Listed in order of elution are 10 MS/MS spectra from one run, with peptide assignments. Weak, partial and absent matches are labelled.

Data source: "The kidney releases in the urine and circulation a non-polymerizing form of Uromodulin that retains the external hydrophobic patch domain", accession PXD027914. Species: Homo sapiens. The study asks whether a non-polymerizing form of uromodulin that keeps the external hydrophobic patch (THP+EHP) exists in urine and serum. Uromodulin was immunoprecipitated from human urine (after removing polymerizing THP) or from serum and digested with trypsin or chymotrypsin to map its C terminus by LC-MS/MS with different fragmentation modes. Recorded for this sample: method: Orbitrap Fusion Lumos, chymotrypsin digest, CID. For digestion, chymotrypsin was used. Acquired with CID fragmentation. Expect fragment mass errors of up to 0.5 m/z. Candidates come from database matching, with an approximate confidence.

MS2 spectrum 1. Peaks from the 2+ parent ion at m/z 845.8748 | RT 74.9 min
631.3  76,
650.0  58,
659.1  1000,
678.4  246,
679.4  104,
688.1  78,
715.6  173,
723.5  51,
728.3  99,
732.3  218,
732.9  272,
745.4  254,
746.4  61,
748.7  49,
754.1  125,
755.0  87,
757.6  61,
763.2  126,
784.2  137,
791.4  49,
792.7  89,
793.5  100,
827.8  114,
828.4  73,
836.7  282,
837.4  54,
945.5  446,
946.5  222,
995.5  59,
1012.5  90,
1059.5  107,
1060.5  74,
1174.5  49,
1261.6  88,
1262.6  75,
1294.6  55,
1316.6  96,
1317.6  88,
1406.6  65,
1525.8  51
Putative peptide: HFTDEYLEC(cam)VSKY (prob. 0.75)
Assignments:
1406.6	y11
793.5	b6
1294.6	b10
836.7	precursor-H2O++

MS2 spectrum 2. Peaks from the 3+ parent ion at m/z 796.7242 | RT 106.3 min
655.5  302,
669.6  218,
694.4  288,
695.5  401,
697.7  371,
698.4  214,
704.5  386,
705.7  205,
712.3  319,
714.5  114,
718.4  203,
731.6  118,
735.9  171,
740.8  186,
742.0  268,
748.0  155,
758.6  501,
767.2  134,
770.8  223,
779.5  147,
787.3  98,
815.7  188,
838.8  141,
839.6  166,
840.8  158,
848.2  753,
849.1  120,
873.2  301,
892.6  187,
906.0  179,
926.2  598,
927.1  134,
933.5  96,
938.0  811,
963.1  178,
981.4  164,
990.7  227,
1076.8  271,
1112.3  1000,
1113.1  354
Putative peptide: KLEELHLDDNSISTVGVEDGAF (prob. 0.90)
Assignments:
694.4	y7
981.4	y10
704.5	b12++
748.0	b13++
848.2	b15++
926.2	b17++
990.7	b18++
1076.8	b20++
1112.3	b21++
695.5	b12-H2O++

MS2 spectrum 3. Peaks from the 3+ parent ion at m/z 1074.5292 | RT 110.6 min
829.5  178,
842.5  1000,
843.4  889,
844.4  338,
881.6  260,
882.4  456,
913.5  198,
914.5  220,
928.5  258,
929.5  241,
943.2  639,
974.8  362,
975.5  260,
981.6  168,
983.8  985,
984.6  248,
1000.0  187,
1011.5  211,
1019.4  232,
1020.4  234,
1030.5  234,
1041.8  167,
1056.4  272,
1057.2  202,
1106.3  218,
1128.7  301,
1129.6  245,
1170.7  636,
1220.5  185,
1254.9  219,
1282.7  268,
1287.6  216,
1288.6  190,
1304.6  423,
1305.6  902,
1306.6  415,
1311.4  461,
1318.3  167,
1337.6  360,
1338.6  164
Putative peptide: RLSEPAELTDAVKVM(ox)DLPTQEPALGTTC(cam)Y (prob. 0.90)
Assignments:
882.4	y8
1011.5	y9
1337.6	y12
1020.4	y18++
1220.5	y22++
1282.7	b12
943.2	b17++
1106.3	b20++
1170.7	b21++
1254.9	b23++
1311.4	b24++
1338.6	y12 13C

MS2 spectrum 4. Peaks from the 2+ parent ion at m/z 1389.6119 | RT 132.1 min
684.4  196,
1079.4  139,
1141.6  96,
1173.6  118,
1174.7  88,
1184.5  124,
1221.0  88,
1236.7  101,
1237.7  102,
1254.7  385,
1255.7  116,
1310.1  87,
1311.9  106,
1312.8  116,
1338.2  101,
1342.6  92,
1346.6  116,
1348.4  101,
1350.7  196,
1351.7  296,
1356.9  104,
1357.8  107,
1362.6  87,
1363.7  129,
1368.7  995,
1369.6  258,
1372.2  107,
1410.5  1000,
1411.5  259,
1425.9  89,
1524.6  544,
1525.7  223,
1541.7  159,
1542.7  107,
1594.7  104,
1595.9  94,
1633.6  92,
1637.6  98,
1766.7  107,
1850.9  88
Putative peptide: SGVNVAGVSLQELNPEM(ox)GTDNDSENW (prob. 0.60)
Assignments:
1184.5	y10
1410.5	y12
1524.6	y13
1637.6	y14
1766.7	y15
684.4	b8
1141.6	b12
1254.7	b13
1368.7	b14
1594.7	b16
1236.7	b13-H2O
1237.7	b13-NH3
1350.7	b14-H2O
1351.7	b14-NH3
1255.7	b13 13C
1369.6	b14 13C
1411.5	y12 13C
1525.7	y13 13C
1595.9	b16 13C

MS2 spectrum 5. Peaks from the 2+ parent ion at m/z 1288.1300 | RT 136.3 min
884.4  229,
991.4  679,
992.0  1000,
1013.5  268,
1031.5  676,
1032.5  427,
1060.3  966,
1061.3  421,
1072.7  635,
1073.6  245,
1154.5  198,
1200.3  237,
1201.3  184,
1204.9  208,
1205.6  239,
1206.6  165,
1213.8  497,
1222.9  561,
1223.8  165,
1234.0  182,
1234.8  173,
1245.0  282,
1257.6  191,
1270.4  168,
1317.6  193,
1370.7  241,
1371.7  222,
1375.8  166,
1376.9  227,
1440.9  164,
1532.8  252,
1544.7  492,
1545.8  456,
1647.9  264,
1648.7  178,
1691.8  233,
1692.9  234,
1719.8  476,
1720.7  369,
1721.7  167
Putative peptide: ESRLPDSVFPLEGASDADVGSNSIL (prob. 0.60)
Assignments:
1205.6	y13
1544.7	y16
1691.8	y17
884.4	b8
1031.5	b9
1370.7	b12
1317.6	y14-NH3
1013.5	b9-H2O
1032.5	b9 13C
1206.6	y13 13C
1371.7	b12 13C
1545.8	y16 13C
1692.9	y17 13C

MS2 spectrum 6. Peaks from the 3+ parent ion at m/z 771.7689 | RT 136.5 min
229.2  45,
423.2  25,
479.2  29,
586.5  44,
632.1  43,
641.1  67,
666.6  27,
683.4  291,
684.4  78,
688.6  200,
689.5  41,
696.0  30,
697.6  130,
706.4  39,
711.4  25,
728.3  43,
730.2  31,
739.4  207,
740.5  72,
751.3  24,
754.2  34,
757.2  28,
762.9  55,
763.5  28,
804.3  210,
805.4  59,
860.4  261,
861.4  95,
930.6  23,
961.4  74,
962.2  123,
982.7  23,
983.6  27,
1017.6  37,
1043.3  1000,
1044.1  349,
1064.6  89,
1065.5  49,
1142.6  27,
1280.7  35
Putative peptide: KTVGAALDILC(cam)PSGPIKSLYPL (prob. 0.90)
Assignments:
930.6	y8
586.5	y11++
666.6	y12++
982.7	b10
1142.6	b11
961.4	b19++
1043.3	b20++
739.4	b8-NH3
683.4	b14-H2O++
740.5	b8-NH3 13C

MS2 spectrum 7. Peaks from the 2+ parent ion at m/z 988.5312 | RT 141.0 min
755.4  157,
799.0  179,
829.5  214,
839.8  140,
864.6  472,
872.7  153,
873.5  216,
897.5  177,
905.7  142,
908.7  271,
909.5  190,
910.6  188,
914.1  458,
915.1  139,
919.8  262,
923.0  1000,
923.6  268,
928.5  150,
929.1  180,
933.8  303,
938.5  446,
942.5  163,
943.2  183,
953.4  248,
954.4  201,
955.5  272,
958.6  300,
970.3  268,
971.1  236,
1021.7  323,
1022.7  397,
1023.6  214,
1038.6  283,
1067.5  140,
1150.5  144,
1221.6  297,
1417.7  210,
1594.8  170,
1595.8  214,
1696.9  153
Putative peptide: TFPIHIGGDPDAPVLTNVL (prob. 0.90)
Assignments:
755.4	y7
1038.6	y10
864.6	y17++
938.5	b9
1150.5	b11
1221.6	b12
1417.7	b14
873.5	b17++
923.0	b18++

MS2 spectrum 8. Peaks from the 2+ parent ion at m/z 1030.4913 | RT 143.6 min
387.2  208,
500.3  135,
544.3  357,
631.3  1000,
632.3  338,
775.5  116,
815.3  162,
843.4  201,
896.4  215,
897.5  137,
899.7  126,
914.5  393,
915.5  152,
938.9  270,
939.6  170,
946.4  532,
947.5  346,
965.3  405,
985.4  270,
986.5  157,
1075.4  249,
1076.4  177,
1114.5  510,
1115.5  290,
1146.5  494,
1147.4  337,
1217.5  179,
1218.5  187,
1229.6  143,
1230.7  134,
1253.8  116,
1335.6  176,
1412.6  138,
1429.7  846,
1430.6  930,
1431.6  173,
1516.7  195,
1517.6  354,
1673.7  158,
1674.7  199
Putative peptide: TALTPDMLAAEDAESPSDLL (prob. 0.90)
Assignments:
544.3	y5
631.3	y6
946.4	y9
1075.4	y10
1146.5	y11
1217.5	y12
1673.7	y16
387.2	b4
843.4	b8
914.5	b9
985.4	b10
1114.5	b11
1229.6	b12
1429.7	b14
1516.7	b15
896.4	b9-H2O
815.3	a8
632.3	y6 13C
897.5	b9-H2O 13C
915.5	b9 13C
947.5	y9 13C
986.5	b10 13C
1076.4	y10 13C
1115.5	b11 13C
1147.4	y11 13C
1230.7	b12 13C
1430.6	b14 13C
1674.7	y16 13C

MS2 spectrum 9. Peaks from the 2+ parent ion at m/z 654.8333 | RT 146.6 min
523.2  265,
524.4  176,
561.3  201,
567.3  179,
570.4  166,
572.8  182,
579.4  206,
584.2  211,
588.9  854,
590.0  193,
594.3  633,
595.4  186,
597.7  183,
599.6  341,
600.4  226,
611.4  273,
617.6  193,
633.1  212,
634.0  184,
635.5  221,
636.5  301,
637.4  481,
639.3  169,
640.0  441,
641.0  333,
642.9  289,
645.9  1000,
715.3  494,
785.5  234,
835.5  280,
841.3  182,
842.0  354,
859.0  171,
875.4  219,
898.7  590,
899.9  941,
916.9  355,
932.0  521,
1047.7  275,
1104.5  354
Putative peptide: (pyro)-QGLQLAPGQEVW (prob. 0.90)
Assignments:
561.3	y4
715.3	y6
523.2	b5
594.3	b6
1104.5	b11
645.9	precursor-H2O++
595.4	b6 13C

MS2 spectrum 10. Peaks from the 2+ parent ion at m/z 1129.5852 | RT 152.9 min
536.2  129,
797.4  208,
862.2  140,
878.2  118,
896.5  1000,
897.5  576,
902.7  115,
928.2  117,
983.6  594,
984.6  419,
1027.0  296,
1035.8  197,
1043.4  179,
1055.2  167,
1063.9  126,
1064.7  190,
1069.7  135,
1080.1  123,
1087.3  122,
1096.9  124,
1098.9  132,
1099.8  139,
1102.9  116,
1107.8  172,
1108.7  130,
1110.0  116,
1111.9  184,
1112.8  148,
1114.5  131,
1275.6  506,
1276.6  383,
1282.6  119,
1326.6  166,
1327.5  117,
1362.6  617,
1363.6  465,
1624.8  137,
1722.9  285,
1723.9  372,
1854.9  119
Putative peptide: RLVEEGIVSPSDLDLVMSEGL (prob. 0.90)
Assignments:
536.2	y5
1275.6	y12
1362.6	y13
797.4	b7
896.5	b8
983.6	b9
1282.6	b12
1722.9	b16
862.2	b16++
1035.8	b19++
897.5	b8 13C
984.6	b9 13C
1276.6	y12 13C
1363.6	y13 13C
1723.9	b16 13C